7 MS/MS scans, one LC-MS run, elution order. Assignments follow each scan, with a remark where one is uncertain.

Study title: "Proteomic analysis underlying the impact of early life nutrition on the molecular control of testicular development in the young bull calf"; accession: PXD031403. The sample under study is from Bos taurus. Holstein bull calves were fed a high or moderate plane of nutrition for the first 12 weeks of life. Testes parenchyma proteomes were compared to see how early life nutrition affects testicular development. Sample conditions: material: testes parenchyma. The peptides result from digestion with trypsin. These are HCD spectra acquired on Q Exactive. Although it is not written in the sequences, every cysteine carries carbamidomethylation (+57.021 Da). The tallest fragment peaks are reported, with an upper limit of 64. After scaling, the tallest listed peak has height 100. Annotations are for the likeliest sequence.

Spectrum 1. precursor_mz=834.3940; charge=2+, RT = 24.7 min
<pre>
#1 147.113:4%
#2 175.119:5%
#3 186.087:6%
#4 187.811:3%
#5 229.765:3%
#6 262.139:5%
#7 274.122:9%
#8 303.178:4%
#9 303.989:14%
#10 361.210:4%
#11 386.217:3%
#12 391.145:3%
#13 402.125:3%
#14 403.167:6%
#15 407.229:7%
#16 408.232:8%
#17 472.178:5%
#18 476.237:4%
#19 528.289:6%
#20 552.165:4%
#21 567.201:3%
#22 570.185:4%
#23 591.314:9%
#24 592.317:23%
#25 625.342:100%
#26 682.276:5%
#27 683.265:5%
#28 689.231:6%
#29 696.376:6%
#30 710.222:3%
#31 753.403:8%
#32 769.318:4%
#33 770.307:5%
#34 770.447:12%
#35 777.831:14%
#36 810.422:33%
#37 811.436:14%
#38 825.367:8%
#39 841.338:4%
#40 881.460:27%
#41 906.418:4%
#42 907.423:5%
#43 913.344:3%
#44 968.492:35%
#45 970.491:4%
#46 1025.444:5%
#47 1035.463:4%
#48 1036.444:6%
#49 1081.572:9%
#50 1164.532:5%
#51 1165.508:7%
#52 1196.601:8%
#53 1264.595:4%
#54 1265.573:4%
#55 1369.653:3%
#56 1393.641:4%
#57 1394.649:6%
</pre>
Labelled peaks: 175.12 -> y1 +R | 303.18 -> y2 +Q | 528.29 -> y4 +PQ | 625.34 -> y5 +P | 696.38 -> y6 +A | 753.40 -> y7 +G | 810.42 -> y8 +G | 881.46 -> y9 +A | 968.49 -> y10 +S | 1081.57 -> y11 +L | 1196.60 -> y12 +D | 186.09 -> b2 +GQ | 472.18 -> b5 +NGD | 476.24 -> y10-NH3++ | 570.19 -> b6-NH3 | 682.28 -> b7-H2O | 683.27 -> b7-NH3 | 769.32 -> b8-H2O | 841.34 -> b9-NH3 | 402.13 -> internal NGDD
Sequence: GQNGDDLSAGGAPPQQR, firm, 99%
Modifications: none; Protein match: Protein HEXIM1 (HEXIM1, Q0X0C4); Protein positions: 91-107

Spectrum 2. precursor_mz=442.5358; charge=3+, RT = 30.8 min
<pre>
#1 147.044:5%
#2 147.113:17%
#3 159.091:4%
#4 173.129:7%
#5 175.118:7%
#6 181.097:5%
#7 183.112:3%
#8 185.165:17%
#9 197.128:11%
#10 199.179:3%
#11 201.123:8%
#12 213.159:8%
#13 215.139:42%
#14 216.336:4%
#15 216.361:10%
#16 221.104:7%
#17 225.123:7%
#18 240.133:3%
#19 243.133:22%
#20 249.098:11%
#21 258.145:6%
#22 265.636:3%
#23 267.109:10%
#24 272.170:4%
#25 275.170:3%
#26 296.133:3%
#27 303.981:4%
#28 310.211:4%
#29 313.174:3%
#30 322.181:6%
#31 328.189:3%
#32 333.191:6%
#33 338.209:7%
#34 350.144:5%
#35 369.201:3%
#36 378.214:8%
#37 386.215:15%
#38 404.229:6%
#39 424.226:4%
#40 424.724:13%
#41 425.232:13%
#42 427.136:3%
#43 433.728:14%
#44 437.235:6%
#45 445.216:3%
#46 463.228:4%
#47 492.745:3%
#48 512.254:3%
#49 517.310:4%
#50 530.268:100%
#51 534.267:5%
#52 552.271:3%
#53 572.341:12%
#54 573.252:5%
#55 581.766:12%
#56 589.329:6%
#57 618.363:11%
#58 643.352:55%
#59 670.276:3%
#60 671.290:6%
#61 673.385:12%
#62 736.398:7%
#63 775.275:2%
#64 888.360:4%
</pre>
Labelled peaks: 147.11 -> y1 +K | 275.17 -> y2 +Q | 589.33 -> y5 +SNL | 736.40 -> y6 +F | 437.24 -> y7++ +H | 581.77 -> y9++ +CE | 258.15 -> y2-NH3 | 492.75 -> y8-H2O++ | 573.25 -> y9-NH3++
Sequence: YCEHFSNLQK, good, 90%
Modifications: only the fixed ones; Protein match: Cullin 7 (CUL7, E1BK00); Protein positions: 1163-1172

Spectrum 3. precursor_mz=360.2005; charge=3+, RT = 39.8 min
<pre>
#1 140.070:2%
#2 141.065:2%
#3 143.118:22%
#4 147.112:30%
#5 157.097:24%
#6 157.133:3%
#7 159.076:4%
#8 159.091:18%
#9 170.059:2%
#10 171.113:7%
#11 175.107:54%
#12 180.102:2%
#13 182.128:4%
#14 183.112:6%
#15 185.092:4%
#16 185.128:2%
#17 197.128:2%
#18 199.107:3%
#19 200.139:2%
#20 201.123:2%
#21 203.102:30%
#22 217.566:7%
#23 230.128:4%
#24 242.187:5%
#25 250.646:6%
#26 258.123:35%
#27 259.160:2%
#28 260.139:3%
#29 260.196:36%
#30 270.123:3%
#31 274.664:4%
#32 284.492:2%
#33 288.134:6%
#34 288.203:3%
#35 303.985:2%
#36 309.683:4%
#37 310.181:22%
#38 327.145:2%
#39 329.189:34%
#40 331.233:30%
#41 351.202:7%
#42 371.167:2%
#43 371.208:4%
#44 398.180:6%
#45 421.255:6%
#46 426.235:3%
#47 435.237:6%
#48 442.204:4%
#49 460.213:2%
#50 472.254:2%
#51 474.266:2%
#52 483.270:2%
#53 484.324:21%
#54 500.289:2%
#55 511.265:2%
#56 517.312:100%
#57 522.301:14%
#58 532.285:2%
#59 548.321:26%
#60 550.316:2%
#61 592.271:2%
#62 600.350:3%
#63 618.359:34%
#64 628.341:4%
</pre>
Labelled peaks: 147.11 -> y1 +K | 260.20 -> y2 +L | 426.24 -> y7++ | 284.49 -> y7+++ | 242.19 -> y2-H2O | 200.14 -> a2
Sequence: QVPELHDLK, fair, 80%

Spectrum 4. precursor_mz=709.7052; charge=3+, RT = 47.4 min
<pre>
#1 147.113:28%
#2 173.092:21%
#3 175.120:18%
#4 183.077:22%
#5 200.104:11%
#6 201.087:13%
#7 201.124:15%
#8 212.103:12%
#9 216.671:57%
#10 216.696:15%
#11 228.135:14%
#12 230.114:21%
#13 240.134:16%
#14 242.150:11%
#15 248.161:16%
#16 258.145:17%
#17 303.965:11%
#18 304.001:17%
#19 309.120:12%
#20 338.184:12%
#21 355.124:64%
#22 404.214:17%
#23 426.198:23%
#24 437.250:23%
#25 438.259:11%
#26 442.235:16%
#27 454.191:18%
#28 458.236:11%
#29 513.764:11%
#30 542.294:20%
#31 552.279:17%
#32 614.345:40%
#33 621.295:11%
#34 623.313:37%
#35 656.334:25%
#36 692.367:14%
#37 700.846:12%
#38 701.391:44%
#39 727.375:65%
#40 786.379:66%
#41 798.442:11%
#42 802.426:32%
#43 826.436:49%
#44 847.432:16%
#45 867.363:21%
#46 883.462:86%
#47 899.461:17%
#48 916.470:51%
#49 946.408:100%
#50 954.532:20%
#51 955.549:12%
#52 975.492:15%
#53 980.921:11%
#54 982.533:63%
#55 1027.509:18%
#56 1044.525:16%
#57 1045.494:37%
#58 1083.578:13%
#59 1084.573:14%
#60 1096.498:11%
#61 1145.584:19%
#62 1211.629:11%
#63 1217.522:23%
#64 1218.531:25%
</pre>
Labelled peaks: 147.11 -> y1 +K | 404.21 -> y4 +GAE | 614.35 -> y6 +PL | 701.39 -> y7 +S | 802.43 -> y8 +T | 916.47 -> y9 +N | 1044.53 -> y10 +Q | 1145.58 -> y11 +T | 656.33 -> b5 | 727.38 -> b6 +A | 826.44 -> b7 +V | 883.46 -> b8 +G | 442.24 -> b8++ | 982.53 -> b9 +V | 1083.58 -> b10 +T | 542.29 -> b10++ | 1211.63 -> b11 +Q | 258.15 -> y2-H2O | 899.46 -> y9-NH3 | 1027.51 -> y10-NH3 | 513.76 -> y10-H2O++ | 692.37 -> y14-NH3++ | 798.44 -> a7 | 954.53 -> a9 | 200.10 -> internal QA | 201.12 -> internal VT | 212.10 -> internal TQ-H2O | 228.14 -> internal AVG | 230.11 -> internal TQ | 242.15 -> internal LGA | 1084.57 -> b10 M+1
Sequence: RLEEQAVGVTQNTSPLGAEK, firm, 99%
Modifications: none; Protein match: Nesprin-3 (SYNE3, A0AAA9SDZ4); Protein positions: 388-407
Probably mixed in: EAGDVCYADVYR [z=2] - 175.12 -> y1 | 201.09 -> b2 | 338.18 -> y2 | 437.25 -> y3 | 552.28 -> y4 | 623.31 -> y5 | 786.38 -> y6 | 946.41 -> y7 | 1217.52 -> y10

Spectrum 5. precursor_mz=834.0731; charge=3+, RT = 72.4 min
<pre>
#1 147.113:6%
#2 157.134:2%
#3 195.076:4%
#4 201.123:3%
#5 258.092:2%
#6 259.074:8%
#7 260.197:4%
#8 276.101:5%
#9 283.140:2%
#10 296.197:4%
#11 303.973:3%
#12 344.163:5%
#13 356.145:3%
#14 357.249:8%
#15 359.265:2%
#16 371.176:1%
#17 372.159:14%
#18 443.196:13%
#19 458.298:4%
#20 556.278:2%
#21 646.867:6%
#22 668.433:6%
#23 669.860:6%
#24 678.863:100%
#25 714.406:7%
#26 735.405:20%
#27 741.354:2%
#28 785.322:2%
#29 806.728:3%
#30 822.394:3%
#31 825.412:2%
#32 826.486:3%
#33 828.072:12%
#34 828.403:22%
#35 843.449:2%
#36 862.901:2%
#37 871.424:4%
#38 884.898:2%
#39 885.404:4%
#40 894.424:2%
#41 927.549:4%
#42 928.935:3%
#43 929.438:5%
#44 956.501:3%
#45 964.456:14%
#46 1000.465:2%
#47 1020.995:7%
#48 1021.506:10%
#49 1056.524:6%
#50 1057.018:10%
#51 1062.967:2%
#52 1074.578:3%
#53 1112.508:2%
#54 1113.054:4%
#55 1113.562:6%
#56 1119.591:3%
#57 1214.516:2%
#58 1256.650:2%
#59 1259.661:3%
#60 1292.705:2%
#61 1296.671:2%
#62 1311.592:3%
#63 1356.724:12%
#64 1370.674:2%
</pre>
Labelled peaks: 147.11 -> y1 +K | 260.20 -> y2 +L | 359.27 -> y3 +V | 714.41 -> y6 +PEE | 843.45 -> y7 +E | 1119.59 -> y9 +YL | 1256.65 -> y10 +H | 871.42 -> y14++ | 928.94 -> y15++ +D | 964.46 -> y16++ +A | 1021.00 -> y17++ +I | 1056.52 -> y18++ +A | 1113.05 -> y19++ +I | 276.10 -> b2 +QM[+15.9949] | 862.90 -> y14-NH3++ | 258.09 -> b2-H2O | 259.07 -> b2-NH3 | 371.18 -> b3-H2O | 372.16 -> b3-NH3 | 443.20 -> b4-NH3 | 556.28 -> b5-NH3 | 741.35 -> b7-H2O | 1112.51 -> b10-H2O | 884.90 -> b15-H2O++ | 1062.97 -> b18-NH3++ | 828.07 -> p-H2O+++ | 828.40 -> p-NH3+++ | 356.15 -> internal EPE | 885.40 -> b15-H2O++ M+1 | 929.44 -> y15++ M+1 | 1021.51 -> y17++ M+1 | 1057.02 -> y18++ M+1 | 1113.56 -> y19++ M+1
Sequence: QM[+15.9949]IAIADENQNHYLEPEEVLK, firm, 99%
Modifications: oxidation on M2; Protein match: 45 kDa calcium-binding protein (SDF4, Q3ZBZ1); Protein positions: 314-334

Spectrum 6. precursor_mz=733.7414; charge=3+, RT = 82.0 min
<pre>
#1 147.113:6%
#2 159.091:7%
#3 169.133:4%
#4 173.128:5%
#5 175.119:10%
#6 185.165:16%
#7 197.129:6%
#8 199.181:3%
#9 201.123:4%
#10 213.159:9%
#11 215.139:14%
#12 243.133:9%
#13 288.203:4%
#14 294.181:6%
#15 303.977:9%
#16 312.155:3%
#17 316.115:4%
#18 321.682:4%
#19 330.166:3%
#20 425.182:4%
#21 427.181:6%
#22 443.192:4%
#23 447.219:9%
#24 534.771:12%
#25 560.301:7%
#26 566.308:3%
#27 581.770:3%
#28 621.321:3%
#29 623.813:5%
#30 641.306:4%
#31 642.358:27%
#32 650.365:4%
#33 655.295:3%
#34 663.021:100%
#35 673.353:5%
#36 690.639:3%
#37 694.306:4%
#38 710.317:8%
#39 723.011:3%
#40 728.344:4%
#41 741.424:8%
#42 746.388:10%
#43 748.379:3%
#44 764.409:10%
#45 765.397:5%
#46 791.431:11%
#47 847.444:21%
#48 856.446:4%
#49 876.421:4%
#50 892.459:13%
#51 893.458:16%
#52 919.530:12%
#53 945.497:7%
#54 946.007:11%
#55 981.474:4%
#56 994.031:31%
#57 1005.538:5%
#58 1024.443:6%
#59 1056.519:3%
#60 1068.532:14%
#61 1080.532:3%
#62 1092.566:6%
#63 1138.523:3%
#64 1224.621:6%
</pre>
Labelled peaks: 175.12 -> y1 +R | 642.36 -> y6 | 321.68 -> y6++ | 741.42 -> y7 +V | 856.45 -> y8 +D | 1068.53 -> y10 +PD | 534.77 -> y10++ | 748.38 -> y14++ | 847.44 -> y16++ +PT | 945.50 -> y18++ +PV | 994.03 -> y19++ +P | 663.02 -> y19+++ | 213.16 -> b2 +VL | 185.17 -> a2 | 294.18 -> internal PPV | 312.16 -> internal DVP | 427.18 -> internal PDDV | 621.32 -> internal PPVPTE
Sequence: VLPPVPTEGLKPDDVPALADR, good, 90%
Modifications: none; Protein match: 1-acyl-sn-glycerol-3-phosphate acyltransferase alpha (AGPAT1, Q95JH2); Protein positions: 233-253

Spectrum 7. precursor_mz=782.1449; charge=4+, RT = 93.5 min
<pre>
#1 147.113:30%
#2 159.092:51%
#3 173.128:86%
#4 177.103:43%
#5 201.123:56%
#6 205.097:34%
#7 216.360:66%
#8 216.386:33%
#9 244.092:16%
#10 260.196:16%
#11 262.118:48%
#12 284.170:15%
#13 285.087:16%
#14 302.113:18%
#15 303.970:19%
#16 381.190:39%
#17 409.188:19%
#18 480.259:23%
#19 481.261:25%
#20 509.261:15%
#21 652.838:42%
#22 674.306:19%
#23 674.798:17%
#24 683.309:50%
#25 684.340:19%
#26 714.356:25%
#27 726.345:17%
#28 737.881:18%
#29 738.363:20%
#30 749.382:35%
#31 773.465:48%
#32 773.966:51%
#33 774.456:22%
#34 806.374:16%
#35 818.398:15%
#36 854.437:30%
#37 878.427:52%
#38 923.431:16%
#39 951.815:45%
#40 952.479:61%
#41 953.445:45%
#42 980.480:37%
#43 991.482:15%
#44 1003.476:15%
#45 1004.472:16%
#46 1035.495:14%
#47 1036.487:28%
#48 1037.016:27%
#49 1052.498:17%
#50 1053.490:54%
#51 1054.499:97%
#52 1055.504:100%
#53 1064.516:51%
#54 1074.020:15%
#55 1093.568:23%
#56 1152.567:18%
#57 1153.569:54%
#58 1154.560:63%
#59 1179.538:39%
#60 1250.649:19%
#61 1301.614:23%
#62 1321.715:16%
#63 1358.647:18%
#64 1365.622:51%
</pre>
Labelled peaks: 147.11 -> y1 +K | 284.17 -> y2 +H | 684.34 -> y5 +DWV | 854.44 -> y7 +AV | 1250.65 -> y11 | 737.88 -> y13++ +HS | 980.48 -> y17++ | 1037.02 -> y18++ +I | 1093.57 -> y19++ +L | 951.82 -> y25+++ | 726.35 -> b7 | 1035.50 -> b10-H2O | 1036.49 -> b10-NH3 | 159.09 -> Imm-W
Sequence: ASNPVEQDVLIDEQLHSPEGLAVDWVHK, good, 90%
Modifications: none; Protein match: Low-density lipoprotein receptor-related protein 8 (LRP8, F6PYA5); Protein positions: 476-503